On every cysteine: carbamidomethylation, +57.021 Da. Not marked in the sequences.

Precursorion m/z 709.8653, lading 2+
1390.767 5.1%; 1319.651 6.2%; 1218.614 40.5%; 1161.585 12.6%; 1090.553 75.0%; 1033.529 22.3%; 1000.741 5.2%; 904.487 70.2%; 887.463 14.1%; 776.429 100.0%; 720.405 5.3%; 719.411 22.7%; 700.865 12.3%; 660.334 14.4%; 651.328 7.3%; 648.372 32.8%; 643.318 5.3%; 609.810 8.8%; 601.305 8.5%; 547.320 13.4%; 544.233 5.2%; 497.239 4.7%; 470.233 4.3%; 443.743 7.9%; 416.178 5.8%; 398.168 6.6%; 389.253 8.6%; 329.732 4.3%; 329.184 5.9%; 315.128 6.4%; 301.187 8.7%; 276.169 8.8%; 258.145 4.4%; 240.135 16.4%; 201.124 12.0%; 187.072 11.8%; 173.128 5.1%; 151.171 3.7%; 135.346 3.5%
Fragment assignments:
y2	276.169
y3	389.253
y5	547.320
y6	648.372
y7	719.411
y8	776.429
y9	904.487
y10	1033.529
y11	1090.553
y12	1161.585
y13	1218.614
y13^2+	609.810
y14	1319.651
y14^2+	660.334
b2	201.124
b3	258.145
b4	329.184
y9-17	887.463
y9-18^2+	443.743
y14-18^2+	651.328
b3-18	240.135
b6-18	497.239
a2	173.128
a4	301.187
precursor-18^2+	700.865
int GE	187.072
int GEQ	315.128
Proposed sequence: VTGAGEQGATSALTR
Assignment confidence: secure
Chemical formula: C57H99N19O23
Share of listed intensity explained: 90%
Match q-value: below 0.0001
Taxon: Ferrimicrobium acidiphilum
Cleavage: one end was not made by the enzyme
Order taken from the database: S11-A12, T14-R15

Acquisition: The analysed material came from Ferrimicrobium acidiphilum DSM 19497. Recorded for this sample: strain: DSM 19497; material: cells. The enzyme used for digestion was trypsin. Fragment spectra were generated by HCD and measured on Orbitrap Fusion.